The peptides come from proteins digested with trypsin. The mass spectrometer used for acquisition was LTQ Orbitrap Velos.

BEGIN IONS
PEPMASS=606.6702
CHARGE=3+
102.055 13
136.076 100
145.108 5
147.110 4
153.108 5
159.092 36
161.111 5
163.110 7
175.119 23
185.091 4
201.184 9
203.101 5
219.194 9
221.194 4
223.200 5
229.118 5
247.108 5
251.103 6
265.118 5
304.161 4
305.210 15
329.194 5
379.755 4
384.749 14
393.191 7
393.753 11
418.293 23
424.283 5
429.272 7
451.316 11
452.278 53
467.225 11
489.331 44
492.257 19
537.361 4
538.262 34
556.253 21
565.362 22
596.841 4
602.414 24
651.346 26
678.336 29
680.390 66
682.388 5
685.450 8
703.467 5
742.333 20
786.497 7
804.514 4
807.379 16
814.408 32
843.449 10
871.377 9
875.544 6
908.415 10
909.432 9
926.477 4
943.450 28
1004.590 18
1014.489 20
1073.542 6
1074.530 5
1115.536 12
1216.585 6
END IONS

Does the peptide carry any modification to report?
Yes. Modification entry: an iTRAQ 8-plex tag on the N-terminus.

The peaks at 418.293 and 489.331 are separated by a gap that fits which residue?
Gap 71.038: alanine (A), residue mass 71.037.

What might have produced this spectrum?
1. [+304.2054]-LALTTAEYLAYER (confident)

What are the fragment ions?
102.055 immonium E
136.076 immonium Y
175.119 y1
185.091 internal TT-H2O
203.101 internal TT
304.161 y2
305.210 intact tag
418.293 b1
467.225 y3
489.331 b2
538.262 y4
602.414 b3
651.346 y5
685.450 b4-H2O
703.467 b4
786.497 b5-H2O
804.514 b5
814.408 y6
875.544 b6
943.450 y7
1004.590 b7
1014.489 y8
1115.536 y9
1216.585 y10